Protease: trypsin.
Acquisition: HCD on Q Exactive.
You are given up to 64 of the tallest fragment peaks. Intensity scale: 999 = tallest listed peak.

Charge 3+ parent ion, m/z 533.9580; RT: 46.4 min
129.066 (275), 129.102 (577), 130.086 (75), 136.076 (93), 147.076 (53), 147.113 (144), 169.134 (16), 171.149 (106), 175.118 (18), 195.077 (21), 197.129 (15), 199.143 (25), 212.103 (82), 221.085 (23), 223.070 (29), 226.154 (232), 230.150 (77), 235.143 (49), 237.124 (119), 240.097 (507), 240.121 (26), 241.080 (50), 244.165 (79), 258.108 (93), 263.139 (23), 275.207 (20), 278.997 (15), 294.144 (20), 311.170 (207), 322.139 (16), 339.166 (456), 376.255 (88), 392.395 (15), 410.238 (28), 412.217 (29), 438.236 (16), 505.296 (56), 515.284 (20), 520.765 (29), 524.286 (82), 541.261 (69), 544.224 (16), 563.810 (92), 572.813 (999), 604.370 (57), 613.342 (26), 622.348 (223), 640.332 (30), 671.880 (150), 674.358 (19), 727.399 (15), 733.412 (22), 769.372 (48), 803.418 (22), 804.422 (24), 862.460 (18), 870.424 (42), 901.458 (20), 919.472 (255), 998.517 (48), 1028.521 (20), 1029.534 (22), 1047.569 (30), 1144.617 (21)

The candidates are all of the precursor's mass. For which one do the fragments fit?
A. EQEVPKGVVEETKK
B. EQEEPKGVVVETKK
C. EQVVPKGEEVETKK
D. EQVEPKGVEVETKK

C

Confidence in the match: 99%
Explained peaks:
y1-H2O	129.102
y1-NH3	130.086
y1	147.113
internal VP-CO	169.134
internal VV-CO	171.149
internal VP	197.129
internal VV	199.143
internal PK	226.154
internal TK	230.150
b2-H2O	240.097
b2-NH3	241.080
b2	258.108
y2	275.207
b3-H2O	339.166
y3	376.255
internal PKGE	412.217
b4-H2O	438.236
y4	505.296
y9-H2O^2	515.284
y9^2	524.286
internal PKGEE	541.261
y10-H2O^2	563.810
y10^2	572.813
y5	604.370
y11-H2O^2	613.342
y11^2	622.348
internal PKGEEV	640.332
y12^2	671.880
y13-NH3^2	727.399
y6	733.412
y8-H2O	901.458
y8	919.472
y9	1047.569
y10	1144.617